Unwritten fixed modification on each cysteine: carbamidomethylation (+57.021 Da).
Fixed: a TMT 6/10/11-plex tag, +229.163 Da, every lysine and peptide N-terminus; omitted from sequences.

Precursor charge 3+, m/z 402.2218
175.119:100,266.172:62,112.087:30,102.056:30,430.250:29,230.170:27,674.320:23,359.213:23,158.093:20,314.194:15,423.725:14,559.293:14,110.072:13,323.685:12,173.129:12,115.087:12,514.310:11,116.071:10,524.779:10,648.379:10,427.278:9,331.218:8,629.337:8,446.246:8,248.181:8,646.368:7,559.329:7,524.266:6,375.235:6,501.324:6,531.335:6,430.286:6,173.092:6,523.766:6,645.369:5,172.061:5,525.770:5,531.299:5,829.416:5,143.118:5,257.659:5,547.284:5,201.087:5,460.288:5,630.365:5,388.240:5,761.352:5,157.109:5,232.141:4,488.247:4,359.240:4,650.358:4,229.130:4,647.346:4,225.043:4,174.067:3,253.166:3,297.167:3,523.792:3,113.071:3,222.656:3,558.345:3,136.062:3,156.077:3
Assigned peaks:
102.056  imm. E
112.087  imm. R-NH3
157.109  y1-H2O
158.093  y1-NH3
173.092  internal-AE-CO
175.119  y1
201.087  internal-AE
222.656  y3 2+
230.170  whole tag
257.659  y4-NH3 2+
266.172  y4 2+
314.194  y2-NH3
323.685  y5 2+
331.218  y2
359.213  b1
423.725  y7 2+
427.278  y3-NH3
430.250  b2
514.310  y4-NH3
531.299  a3
531.335  y4
559.293  b3
629.337  y5-NH3
646.368  y5
674.320  b4
761.352  b5
829.416  y7-NH3
Peptide matches:
1) EAEDSLRR, 0.99
Modifications: only the fixed ones | Molecular formula: C46[13C]4H86N15[15N]O18 | Calculated mass: 1203.6411 Da | Precursor mass error: +2.1 ppm | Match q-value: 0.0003 | Stretches of unproven order: none

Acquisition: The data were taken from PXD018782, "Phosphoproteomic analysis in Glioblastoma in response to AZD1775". Taxon: Homo sapiens. Digestion was done with trypsin. The experiment used HCD for fragmentation.